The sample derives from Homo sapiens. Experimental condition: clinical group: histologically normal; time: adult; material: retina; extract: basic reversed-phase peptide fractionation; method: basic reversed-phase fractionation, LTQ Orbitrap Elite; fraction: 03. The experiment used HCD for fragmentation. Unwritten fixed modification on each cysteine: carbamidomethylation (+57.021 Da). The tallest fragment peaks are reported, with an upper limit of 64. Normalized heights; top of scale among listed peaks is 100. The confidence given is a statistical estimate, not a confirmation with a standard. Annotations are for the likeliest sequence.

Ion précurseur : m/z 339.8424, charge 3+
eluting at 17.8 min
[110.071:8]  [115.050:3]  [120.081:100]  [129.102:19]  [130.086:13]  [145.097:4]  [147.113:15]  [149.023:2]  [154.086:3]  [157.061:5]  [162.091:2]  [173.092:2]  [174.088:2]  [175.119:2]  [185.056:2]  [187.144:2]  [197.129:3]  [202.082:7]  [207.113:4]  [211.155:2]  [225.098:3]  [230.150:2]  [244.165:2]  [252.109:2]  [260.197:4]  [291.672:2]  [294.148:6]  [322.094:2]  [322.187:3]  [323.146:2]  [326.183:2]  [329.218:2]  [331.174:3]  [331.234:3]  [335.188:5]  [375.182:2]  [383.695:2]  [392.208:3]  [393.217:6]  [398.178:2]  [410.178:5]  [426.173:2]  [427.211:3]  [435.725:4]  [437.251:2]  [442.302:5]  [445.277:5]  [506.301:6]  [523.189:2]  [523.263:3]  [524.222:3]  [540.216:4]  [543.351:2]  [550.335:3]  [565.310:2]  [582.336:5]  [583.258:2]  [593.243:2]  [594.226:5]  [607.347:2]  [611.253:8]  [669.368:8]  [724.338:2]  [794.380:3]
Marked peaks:
  120.081 imm. F
  129.102 y1-H2O
  147.113 y1
  130.086 y1-NH3
  669.368 y6
  110.071 imm. H
  202.082 SN internal
  582.336 y5
  445.277 y4
  335.188 y6 2+
  410.178 SHNA internal
  207.113 a2
  260.197 y2
  435.725 y8 2+
  331.234 y3
  225.098 SH internal
  427.211 y8-NH3 2+
  392.208 y7 2+
  252.109 HN internal
  291.672 y5 2+
  323.146 HNA internal
  174.088 SN-CO internal
  565.310 y5-NH3
  326.183 y6-H2O 2+
  426.173 SNSH internal
  383.695 y7-NH3 2+
First choice: FSNSHNALK
Conf.: near certain
Other possibilities: nothing close
Modifications: none
Formula: C44H68N14O14
Cleavages seen: 8 of 8
Source protein: Creatine kinase B-type (CKB, P12277)
Protein's organism: Homo sapiens
Order taken from the database: none